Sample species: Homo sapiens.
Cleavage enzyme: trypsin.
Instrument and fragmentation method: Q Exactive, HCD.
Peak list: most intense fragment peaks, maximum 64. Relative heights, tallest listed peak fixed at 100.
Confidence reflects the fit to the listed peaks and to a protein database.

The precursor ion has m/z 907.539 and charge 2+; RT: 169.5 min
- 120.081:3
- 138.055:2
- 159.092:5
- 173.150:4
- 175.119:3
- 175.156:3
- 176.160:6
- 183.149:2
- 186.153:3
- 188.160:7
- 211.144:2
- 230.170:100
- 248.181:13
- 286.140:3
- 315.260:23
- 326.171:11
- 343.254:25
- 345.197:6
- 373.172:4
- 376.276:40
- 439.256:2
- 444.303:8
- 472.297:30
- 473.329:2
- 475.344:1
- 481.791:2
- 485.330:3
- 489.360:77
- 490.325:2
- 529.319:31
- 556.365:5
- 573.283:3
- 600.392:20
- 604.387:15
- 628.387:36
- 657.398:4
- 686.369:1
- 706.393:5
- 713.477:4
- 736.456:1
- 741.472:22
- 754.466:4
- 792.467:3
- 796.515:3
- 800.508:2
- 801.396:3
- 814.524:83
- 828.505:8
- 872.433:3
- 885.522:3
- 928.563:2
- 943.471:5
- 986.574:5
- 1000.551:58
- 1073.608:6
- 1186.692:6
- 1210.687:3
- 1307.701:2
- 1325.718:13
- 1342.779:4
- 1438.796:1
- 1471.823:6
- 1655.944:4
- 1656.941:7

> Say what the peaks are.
[(376.276, "y1 +K(+229.16)"), (489.360, "y2 +L"), (604.387, "y3 +D"), (814.524, "y5 +PL"), (986.574, "y7 +GD"), (1073.608, "y8 +S"), (1186.692, "y9 +L"), (1342.779, "y11 +GV"), (1471.823, "y12 +E"), (343.254, "b1 +(+229.16)-I"), (472.297, "b2 +E"), (529.319, "b3 +G"), (628.387, "b4 +V"), (741.472, "b5 +L"), (828.505, "b6 +S"), (885.522, "b7 +G"), (1000.551, "b8 +D"), (1210.687, "b10 +PL"), (1325.718, "b11 +D"), (1438.796, "b12 +L"), (796.515, "y5-18"), (1307.701, "b11-18"), (315.260, "a1"), (444.303, "a2"), (600.392, "a4"), (713.477, "a5"), (800.508, "a6"), (183.149, "int. PL-28"), (211.144, "int. PL"), (286.140, "int. EGV"), (326.171, "int. DPL"), (373.172, "int. LSGD"), (439.256, "int. PLDL"), (230.170, "intact tag")]

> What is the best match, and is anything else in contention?
(+229.16)-IEGVLSGDPLDLK(+229.16) - near certain

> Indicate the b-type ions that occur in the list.
b1, b2, b3, b4, b5, b6, b7, b8, b10, b11 and b12.

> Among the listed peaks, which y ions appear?
y1, y2, y3, y5, y7, y8, y9, y11 and y12.

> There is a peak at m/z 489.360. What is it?
The annotation at m/z 489.360 is y2, which stands for the last 2 residues (LK), charge 1+.

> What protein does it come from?
Polyamine-transporting ATPase 13A3 (ATP13A3, Q9H7F0), residues 551 to 563.